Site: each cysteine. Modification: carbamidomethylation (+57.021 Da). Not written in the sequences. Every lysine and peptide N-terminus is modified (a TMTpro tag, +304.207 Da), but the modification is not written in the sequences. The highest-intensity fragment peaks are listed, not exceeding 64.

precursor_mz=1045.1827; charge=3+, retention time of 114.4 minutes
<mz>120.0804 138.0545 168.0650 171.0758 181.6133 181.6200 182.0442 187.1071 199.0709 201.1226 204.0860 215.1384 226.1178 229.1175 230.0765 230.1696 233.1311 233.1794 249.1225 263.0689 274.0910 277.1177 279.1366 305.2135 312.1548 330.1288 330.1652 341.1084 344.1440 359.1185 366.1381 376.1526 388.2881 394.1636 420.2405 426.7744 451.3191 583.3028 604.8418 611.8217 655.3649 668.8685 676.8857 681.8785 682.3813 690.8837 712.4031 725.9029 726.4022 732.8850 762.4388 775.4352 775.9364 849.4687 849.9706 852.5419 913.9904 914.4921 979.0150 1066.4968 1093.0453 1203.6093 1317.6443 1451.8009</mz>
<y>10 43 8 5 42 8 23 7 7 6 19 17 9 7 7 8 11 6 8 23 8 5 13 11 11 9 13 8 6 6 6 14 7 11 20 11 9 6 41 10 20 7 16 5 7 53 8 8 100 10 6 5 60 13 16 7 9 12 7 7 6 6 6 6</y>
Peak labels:
y2 279.1366
y3 394.1636
b1 420.2405
b2 852.5419
b2++ 426.7744
b6++ 604.8418
b7++ 655.3649
b8++ 690.8837
b9 1451.8009
b9++ 726.4022
b10++ 775.9364
b11++ 849.4687
b12++ 913.9904
b16++ 1093.0453
y2-CH4SO 215.1384
y3-CH4SO 330.1652
y3-H2O 376.1526
b8-H2O++ 681.8785
DL-CO internal 201.1226
DL internal 229.1175
GGD internal 230.0765
FE-CO internal 249.1225
DM(+15.99) internal 263.0689
FE internal 277.1177
DVD internal 330.1288
DDL internal 344.1440
EGGD internal 359.1185
imm. F 120.0804
whole tag 305.2135
b8-H2O++ iso1 682.3813
b11++ iso1 849.9706
b12++ iso1 914.4921
Peptide: DKPSGDTAAVFEEGGDVDDLLDM(+15.99)I
ID confidence: 0.99
PTMs: oxidation on M23
Chemical formula: C122[13C]14H215N27[15N]4O50S
Matched intensity: 61%
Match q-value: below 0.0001
Protein match: X-ray repair cross-complementing protein 5 (XRCC5, P13010)
Residues: 709-732
Taxon: Homo sapiens

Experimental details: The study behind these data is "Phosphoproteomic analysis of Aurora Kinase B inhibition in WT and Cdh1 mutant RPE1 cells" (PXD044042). Sample: Homo sapiens. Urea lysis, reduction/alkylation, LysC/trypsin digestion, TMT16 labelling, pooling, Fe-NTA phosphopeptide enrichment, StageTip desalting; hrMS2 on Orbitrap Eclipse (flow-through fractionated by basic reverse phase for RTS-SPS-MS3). Conditions of this sample: strain: RPE1; material: cells; tmt mix: wild type and Cdh1 mutant, barasertib and untreated. Proteins were cut into peptides with trypsin. Peptides were fragmented with HCD and the spectra were recorded on Orbitrap Eclipse.